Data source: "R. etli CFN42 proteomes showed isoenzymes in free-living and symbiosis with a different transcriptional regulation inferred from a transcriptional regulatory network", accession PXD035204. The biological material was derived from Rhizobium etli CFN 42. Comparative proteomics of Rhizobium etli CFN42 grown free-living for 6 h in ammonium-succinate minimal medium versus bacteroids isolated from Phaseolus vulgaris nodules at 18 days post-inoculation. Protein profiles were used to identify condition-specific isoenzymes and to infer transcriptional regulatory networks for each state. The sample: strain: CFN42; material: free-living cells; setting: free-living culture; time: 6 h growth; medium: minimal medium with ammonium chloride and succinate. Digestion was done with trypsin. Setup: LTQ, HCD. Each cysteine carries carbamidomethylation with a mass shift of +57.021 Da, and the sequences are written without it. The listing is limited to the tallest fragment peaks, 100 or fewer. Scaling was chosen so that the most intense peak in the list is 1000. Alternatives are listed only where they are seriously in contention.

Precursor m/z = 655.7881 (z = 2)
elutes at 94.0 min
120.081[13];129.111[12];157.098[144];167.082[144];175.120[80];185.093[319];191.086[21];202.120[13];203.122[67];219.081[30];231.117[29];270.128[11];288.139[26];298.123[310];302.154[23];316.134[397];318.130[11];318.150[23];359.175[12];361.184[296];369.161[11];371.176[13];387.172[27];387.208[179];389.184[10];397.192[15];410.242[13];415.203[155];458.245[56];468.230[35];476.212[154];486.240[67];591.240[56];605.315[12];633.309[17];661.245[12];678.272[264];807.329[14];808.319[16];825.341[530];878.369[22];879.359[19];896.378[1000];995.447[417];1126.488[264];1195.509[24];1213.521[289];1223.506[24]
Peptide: PSMVAFSDDGER
P(correct): 99%
Elemental formula: C54H83N15O21S
Explained intensity: 97%
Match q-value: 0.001
Protein: Chaperone protein DnaK (dnaK, Q2KDW6)
Residues: 37-48
Observed mass: 1309.562 Da
Specificity: one end was not made by the enzyme
Ion assignments: 175.120 (y1) | 361.184 (y3) | 476.212 (y4) | 591.240 (y5) | 678.272 (y6) | 825.341 (y7) | 896.378 (y8) | 995.447 (y9) | 1126.488 (y10) | 1213.521 (y11) | 185.093 (b2) | 316.134 (b3) | 415.203 (b4) | 486.240 (b5) | 633.309 (b6) | 661.245 (y6-NH3) | 807.329 (y7-H2O) | 808.319 (y7-NH3) | 878.369 (y8-H2O) | 879.359 (y8-NH3) | 1195.509 (y11-H2O) | 167.082 (b2-H2O) | 298.123 (b3-H2O) | 397.192 (b4-H2O) | 468.230 (b5-H2O) | 157.098 (a2) | 288.139 (a3) | 387.208 (a4) | 458.245 (a5) | 605.315 (a6) | 191.086 (internal SM-CO) | 203.122 (internal MV-CO) | 219.081 (internal SM) | 231.117 (internal MV) | 302.154 (internal MVA) | 318.150 (internal SMV) | 389.184 (internal SMVA) | 120.081 (F immonium)